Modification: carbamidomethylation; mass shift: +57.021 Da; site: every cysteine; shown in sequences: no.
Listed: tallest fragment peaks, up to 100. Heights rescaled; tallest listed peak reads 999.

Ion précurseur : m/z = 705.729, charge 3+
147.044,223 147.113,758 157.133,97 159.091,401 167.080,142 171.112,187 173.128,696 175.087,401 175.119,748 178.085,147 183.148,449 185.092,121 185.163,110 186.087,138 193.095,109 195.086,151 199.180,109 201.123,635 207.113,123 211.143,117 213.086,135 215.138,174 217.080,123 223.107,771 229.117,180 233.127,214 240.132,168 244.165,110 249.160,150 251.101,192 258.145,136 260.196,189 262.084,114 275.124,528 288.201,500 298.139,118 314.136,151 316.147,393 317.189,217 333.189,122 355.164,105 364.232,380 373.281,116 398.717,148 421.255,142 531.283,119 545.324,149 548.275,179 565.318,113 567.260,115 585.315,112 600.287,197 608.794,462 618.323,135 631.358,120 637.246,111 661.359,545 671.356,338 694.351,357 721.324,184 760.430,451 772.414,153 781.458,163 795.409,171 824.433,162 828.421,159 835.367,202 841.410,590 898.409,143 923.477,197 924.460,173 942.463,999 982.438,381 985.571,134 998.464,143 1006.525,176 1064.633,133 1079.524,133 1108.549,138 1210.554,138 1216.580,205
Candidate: ILHGGM(+15.99)VAQQGLLHVGDIIK, probable
Molecular formula: C94H159N27O26S | Calculated mass: 2114.1670 Da | Share of listed intensity explained: 13% | Bonds covered: 11 of 19 | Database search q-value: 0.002 | From protein: MAGUK p55 subfamily member 2 (Mpp2, Q9WV34) | Position in protein: 167-186 | Organism: Mus musculus | Measured neutral mass: 2114.165 Da | Stretches of unproven order: I1-H3, G5-A8, H14-V15, G16-D17
Interpreted peaks:
mz,ion
147.113,y1 +K
260.196,y2 +I
373.281,y3 +I
545.324,y5 +GD
781.458,y7 +HV
1064.633,y10 +GLL
364.232,b3 +ILH
421.255,b4 +G
795.409,b8
923.477,b9 +Q
1108.549,b11 +QG
199.180,a2

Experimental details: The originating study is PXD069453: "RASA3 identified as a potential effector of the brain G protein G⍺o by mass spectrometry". The specimen is from Mus musculus. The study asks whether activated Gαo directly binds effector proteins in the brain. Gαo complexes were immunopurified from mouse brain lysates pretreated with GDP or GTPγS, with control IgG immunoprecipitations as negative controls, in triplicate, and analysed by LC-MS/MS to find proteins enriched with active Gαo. Protease for the digest: trypsin. The data come from Q Exactive Plus.